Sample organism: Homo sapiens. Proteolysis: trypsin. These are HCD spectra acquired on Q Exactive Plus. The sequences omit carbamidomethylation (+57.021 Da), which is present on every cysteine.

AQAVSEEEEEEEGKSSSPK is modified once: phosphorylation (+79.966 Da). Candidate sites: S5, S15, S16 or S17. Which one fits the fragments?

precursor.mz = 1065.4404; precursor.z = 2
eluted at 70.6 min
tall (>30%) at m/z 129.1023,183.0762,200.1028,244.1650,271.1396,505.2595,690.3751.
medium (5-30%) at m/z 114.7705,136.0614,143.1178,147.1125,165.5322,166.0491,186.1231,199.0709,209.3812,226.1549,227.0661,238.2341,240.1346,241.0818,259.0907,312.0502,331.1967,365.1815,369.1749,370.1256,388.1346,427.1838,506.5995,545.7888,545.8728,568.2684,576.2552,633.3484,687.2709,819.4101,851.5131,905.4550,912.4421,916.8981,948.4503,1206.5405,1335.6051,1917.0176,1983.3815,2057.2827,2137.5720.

S5 bears the modification, and the peptide is AQAVS[+79.9663]EEEEEEEGKSSSPK. S5 fits y5 at 505.2595, y7 at 690.3751 and y11 at 1206.5405; the alternative, S15, fails to. The fragment evidence, y5 at 505.2595, y7 at 690.3751 and y11 at 1206.5405, agrees with S5 but not with S16. The fragment evidence, y3 at 331.1967, y5 at 505.2595 and y7 at 690.3751, agrees with S5 but not with S17.

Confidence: 99%
Fragment assignments: 147.1125 [y1]; 244.1650 [y2]; 331.1967 [y3]; 505.2595 [y5]; 633.3484 [y6]; 690.3751 [y7]; 819.4101 [y8]; 948.4503 [y9]; 1206.5405 [y11]; 1335.6051 [y12]; 200.1028 [b2]; 271.1396 [b3]; 129.1023 [y1-H2O]; 226.1549 [y2-H2O]; 916.8981 [y17-H3PO4 2+]; 183.0762 [b2-NH3]; 568.2684 [b6-H3PO4]; 186.1231 [int GK]; 241.0818 [int EE-H2O]; 259.0907 [int EE]; 370.1256 [int EEE-H2O]; 388.1346 [int EEE]